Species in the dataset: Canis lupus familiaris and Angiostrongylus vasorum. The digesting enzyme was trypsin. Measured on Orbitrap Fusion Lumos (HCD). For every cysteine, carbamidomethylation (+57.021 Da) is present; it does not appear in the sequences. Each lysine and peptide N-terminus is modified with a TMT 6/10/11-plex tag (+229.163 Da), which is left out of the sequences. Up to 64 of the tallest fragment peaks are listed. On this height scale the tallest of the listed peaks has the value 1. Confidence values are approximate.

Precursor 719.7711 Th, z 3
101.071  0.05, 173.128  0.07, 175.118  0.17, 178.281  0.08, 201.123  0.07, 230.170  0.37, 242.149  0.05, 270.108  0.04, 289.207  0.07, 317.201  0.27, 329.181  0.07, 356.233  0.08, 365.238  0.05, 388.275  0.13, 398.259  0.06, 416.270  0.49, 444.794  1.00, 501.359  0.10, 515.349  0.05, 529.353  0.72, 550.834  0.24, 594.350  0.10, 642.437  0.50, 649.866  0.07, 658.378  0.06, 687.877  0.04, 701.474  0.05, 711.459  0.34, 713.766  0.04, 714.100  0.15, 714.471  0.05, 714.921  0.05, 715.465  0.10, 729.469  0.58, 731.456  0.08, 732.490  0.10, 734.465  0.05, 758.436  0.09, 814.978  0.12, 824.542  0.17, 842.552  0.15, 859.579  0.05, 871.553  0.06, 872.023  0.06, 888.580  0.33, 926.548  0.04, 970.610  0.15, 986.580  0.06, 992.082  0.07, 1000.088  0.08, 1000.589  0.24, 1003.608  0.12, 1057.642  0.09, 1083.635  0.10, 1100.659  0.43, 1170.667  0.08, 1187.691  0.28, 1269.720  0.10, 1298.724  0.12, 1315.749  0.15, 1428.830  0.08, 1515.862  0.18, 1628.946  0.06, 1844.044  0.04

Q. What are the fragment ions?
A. [(175.12, "y1+"), (732.49, "y4+"), (888.58, "y6+"), (444.79, "y6++"), (1003.61, "y7+"), (1100.66, "y8+"), (550.83, "y8++"), (1187.69, "y9+"), (594.35, "y9++"), (1315.75, "y10+"), (658.38, "y10++"), (1428.83, "y11+"), (714.92, "y11++"), (1515.86, "y12+"), (758.44, "y12++"), (1628.95, "y13+"), (814.98, "y13++"), (317.20, "b1+"), (416.27, "b2+"), (529.35, "b3+"), (642.44, "b4+"), (729.47, "b5+"), (842.55, "b6+"), (970.61, "b7+"), (1057.64, "b8+"), (1269.72, "b10+"), (515.35, "y2-NH3+"), (715.47, "y4-NH3+"), (871.55, "y6-NH3+"), (986.58, "y7-NH3+"), (1083.64, "y8-NH3+"), (1170.67, "y9-NH3+"), (1298.72, "y10-NH3+"), (649.87, "y10-NH3++"), (398.26, "b2-H2O+"), (711.46, "b5-H2O+"), (824.54, "b6-H2O+"), (289.21, "a1+"), (388.28, "a2+"), (501.36, "a3+"), (701.47, "a5+"), (713.77, "prec-H2O+++"), (714.10, "prec-NH3+++"), (173.13, "internal-IS-CO"), (201.12, "internal-IS"), (242.15, "internal-IQ"), (270.11, "internal-PDG"), (329.18, "internal-SIQ"), (101.07, "immonium Q"), (230.17, "whole tag")]

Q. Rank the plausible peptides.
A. SVIISIQSPDGVTVKR, 0.99

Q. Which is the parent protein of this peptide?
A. Complement C3 (C3, A0A8C0NYP3, Canis lupus), residues 211 to 226.

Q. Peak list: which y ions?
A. y1, y4, y6, y7, y8, y9, y10, y11, y12 and y13.